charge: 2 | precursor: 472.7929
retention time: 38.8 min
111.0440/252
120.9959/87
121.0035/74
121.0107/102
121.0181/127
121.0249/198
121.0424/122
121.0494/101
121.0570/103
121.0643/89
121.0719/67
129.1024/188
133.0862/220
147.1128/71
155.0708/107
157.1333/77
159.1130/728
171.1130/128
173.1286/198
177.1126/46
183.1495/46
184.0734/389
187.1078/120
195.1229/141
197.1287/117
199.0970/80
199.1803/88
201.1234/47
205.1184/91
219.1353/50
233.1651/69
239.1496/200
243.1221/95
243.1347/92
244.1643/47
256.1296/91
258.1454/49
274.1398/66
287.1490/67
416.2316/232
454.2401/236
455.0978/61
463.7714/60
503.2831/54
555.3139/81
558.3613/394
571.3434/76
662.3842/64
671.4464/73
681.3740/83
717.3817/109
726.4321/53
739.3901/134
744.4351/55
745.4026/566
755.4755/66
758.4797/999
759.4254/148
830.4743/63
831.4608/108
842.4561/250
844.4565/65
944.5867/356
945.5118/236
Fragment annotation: {"129.1024": "y1-H2O+", "147.1128": "y1+", "159.1130": "a2+", "187.1078": "b2+", "256.1296": "b3-H2O+", "274.1398": "b3+", "558.3613": "y5+", "671.4464": "y6+", "758.4797": "y7+"}
Match: SVSLPSVKK
Confidence: secure
Mods: none; Molecular formula: C42H77N11O13; Calculated mass: 943.5702 Da; Error: +1.1 ppm; Explained intensity: 28%; Backbone bonds with an ion: 4 of 8; From protein: E3 ubiquitin-protein ligase RNF19A (RNF19A, Q9NV58); Protein positions: 50-58; Neutral mass: 943.571 Da; Stretches of unproven order: S1-V2, P5-K8

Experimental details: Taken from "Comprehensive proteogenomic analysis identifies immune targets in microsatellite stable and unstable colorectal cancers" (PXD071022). Sampled organism(s): Homo sapiens. The sample: material: primary tumor tissue (colon); clinical group: gastrointestinal stromal tumor; extract: HLA class I peptides (W6/32 immunoprecipitation). Prep note: protease digestion skipped. The instrument was Orbitrap Ascend.